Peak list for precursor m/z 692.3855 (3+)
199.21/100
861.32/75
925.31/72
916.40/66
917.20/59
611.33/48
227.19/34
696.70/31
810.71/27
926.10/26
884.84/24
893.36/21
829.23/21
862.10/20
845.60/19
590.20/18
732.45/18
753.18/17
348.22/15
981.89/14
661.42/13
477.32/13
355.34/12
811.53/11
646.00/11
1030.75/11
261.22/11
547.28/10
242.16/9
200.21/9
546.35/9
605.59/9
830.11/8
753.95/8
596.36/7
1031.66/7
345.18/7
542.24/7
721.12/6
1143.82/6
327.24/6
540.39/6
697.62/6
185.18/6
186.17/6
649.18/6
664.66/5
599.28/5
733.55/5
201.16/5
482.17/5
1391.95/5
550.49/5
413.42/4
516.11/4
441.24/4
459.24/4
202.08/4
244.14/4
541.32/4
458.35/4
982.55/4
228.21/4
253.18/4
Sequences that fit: {"IIQTDLTM(ox)LK(cam)LAALESNK": "90%"}
Mods: oxidation on M8 and carbamidomethylation on K10 | Molecular formula: C90H159N23O30S | Precursor error: +0.1 ppm | Intensity explained: 52% | Bond coverage: 15 of 17 | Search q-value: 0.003 | Species: Homo sapiens | Observed mass: 2074.135 Da
Matched peaks:
199.21/100 [a2]
861.32/75 [y15²⁺]
925.31/72 [y16²⁺]
916.40/66 [none]
917.20/59 [none]
611.33/48 [none]
227.19/34 [b2]
696.70/31 [y12²⁺]
810.71/27 [y14²⁺]
926.10/26 [none]
884.84/24 [none]
893.36/21 [none]
829.23/21 [none]
862.10/20 [none]
845.60/19 [y8]
590.20/18 [none]
732.45/18 [y7]
753.18/17 [y13²⁺]
348.22/15 [y3]
981.89/14 [y17²⁺]
661.42/13 [y6]
477.32/13 [y4]
355.34/12 [b3]
811.53/11 [none]
646.00/11 [y11²⁺]
1030.75/11 [y9]
261.22/11 [y2]
547.28/10 [none]
242.16/9 [none]
200.21/9 [none]
546.35/9 [none]
605.59/9 [none]
830.11/8 [none]
753.95/8 [none]
596.36/7 [none]
1031.66/7 [y9+i]
345.18/7 [none]
542.24/7 [none]
721.12/6 [none]
1143.82/6 [y10]
327.24/6 [a3]
540.39/6 [none]
697.62/6 [none]
185.18/6 [none]
186.17/6 [none]
649.18/6 [none]
664.66/5 [none]
599.28/5 [none]
733.55/5 [y7+i]
201.16/5 [none]
482.17/5 [none]
1391.95/5 [y12]
550.49/5 [none]
413.42/4 [none]
516.11/4 [y9²⁺]
441.24/4 [none]
459.24/4 [y4-H2O]
202.08/4 [none]
244.14/4 [y2-NH3]
541.32/4 [none]
458.35/4 [none]
982.55/4 [none]
228.21/4 [none]
253.18/4 [none]

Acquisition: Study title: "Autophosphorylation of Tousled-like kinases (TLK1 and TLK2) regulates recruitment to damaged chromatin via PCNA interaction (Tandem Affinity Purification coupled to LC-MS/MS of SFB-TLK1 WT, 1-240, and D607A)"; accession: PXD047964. The sample originates from Homo sapiens. Sample details: strain: HEK293T; material: cells; treatment: tandem affinity purification with SFB-TLK1 bait; extract: streptavidin and S-protein affinity purified complexes. Protease for the digest: trypsin. The mass spectrometer used for acquisition was Orbitrap Fusion Lumos. Fragment m/z values are accurate only to about 0.5.